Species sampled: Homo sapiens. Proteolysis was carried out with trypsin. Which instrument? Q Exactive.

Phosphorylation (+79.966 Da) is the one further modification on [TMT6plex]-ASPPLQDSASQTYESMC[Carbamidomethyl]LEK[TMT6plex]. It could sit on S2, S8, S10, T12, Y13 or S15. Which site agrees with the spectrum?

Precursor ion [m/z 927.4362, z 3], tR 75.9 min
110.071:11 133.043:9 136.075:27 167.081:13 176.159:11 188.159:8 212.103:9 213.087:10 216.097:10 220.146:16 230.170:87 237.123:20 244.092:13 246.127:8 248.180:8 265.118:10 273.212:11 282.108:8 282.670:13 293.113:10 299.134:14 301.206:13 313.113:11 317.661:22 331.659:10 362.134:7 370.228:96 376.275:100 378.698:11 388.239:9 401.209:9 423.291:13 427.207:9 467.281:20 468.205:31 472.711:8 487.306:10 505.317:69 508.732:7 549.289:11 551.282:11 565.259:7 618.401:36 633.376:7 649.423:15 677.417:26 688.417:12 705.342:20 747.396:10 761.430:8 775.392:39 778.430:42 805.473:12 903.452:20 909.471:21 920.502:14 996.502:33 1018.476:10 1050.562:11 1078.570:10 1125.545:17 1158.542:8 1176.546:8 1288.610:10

The peptide is [TMT6plex]-AS[Phospho]PPLQDSASQTYESMC[Carbamidomethyl]LEK[TMT6plex], with the modification on S2. Ion evidence (b2 at 468.205, b5 at 775.392 and b6 at 903.452) fits S2, not S8. Looking at b2 at 468.205, b5 at 775.392 and b6 at 903.452, the match is with S2, not with S10. The ion evidence from b2 at 468.205, b5 at 775.392 and b6 at 903.452 matches a modified S2 and not a modification on T12.

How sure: almost certain
Fragment ions: 376.275 y1 | 505.317 y2 | 618.401 y3 | 778.430 y4 | 909.471 y5 | 996.502 y6 | 1125.545 y7 | 1288.610 y8 | 301.206 b1 | 468.205 b2 | 565.259 b3 | 775.392 b5 | 903.452 b6 | 1018.476 b7 | 1176.546 b9 | 487.306 y2-H2O | 370.228 b2-H3PO4 | 467.281 b3-H3PO4 | 677.417 b5-H3PO4 | 805.473 b6-H3PO4 | 920.502 b7-H3PO4 | 1078.570 b9-H3PO4 | 1158.542 b9-H2O | 273.212 a1 | 747.396 a5 | 216.097 int(SQ) | 237.123 int(TY-CO) | 244.092 int(QD) | 265.118 int(TY) | 293.113 int(YE) | 551.282 int(PPLQD) | 133.043 imm C(cam) | 136.075 imm Y | 230.170 cleaved tag